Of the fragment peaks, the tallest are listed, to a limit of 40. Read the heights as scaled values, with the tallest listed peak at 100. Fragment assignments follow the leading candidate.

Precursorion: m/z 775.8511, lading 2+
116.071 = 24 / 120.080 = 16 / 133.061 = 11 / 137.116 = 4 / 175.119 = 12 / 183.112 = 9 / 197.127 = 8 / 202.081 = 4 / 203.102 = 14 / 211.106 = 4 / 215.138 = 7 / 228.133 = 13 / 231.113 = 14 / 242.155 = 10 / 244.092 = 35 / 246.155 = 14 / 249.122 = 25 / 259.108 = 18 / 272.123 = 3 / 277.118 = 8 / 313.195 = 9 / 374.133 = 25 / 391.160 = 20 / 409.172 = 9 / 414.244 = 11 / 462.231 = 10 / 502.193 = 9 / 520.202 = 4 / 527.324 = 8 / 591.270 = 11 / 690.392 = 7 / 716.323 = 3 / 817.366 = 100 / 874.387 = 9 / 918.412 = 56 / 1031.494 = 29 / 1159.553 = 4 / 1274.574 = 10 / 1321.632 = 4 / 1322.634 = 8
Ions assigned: 175.119 -> y1 | 246.155 -> y2 | 462.231 -> y4 | 591.270 -> y5 | 817.366 -> y7 | 918.412 -> y8 | 1031.494 -> y9 | 1159.553 -> y10 | 1274.574 -> y11 | 277.118 -> b2 | 520.202 -> b4 | 259.108 -> b2-18 | 374.133 -> b3-18 | 502.193 -> b4-18 | 716.323 -> b6-18 | 249.122 -> a2 | 197.127 -> internal-LT-18 | 215.138 -> internal-LT | 244.092 -> internal-DQ | 391.160 -> internal-FDQ | 120.080 -> imm. F
Putative peptide: EFDQLTPEESQ[Deamidated]AR 0.99
Theoretical neutral mass: 1549.6896 Da | Precursor error: -1.3 ppm | Bonds covered: 9 of 12 | Neutral mass: 1549.688 Da

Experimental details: Sample origin: Homo sapiens. Conditions of this sample: method: SILAC spike-in standard, Q Exactive LC-MS/MS. Digestion enzyme: trypsin. Ions fragmented via HCD.